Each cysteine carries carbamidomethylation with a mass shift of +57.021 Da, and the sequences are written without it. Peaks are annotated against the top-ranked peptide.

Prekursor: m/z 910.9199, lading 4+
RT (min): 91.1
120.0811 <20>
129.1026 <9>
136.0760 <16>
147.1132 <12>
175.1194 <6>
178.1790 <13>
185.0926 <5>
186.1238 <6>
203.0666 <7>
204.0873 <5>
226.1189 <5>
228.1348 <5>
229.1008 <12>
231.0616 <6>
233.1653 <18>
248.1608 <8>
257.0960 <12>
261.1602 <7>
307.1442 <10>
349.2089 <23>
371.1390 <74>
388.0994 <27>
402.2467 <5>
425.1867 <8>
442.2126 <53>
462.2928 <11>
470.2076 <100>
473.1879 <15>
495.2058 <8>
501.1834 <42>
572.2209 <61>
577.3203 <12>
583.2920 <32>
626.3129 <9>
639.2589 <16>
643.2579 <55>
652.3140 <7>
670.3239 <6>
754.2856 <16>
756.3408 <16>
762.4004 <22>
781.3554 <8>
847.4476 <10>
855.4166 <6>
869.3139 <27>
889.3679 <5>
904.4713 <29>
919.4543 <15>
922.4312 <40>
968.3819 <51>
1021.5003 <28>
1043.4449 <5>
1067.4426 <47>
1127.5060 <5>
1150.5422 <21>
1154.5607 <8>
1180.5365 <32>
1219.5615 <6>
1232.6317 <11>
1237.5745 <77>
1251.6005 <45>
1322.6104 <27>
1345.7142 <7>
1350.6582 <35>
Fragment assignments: {"136.0760": "immonium Y", "175.1194": "y1", "203.0666": "b2", "402.2467": "y3", "626.3129": "y12(2+)", "847.4476": "y8", "904.4713": "y9", "1043.4449": "b20-18(2+)", "1154.5607": "y11"}
Peptide matches:
  SDGDTDSVSTMVVHDVEEISGTQPSYGGGTMVVQR (60%)
  another sequence or form (40%)

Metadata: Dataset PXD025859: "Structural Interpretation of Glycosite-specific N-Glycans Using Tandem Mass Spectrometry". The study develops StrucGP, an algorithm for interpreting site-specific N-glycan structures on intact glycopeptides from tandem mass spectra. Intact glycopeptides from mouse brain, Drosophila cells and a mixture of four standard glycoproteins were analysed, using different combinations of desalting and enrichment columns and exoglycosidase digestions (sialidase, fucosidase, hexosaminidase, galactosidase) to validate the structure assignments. The sample: organism: Mus musculus; material: brain; treatment: hexosaminidase. Enzyme used for proteolysis: trypsin. Recorded with HCD fragmentation (instrument: Orbitrap Fusion Lumos).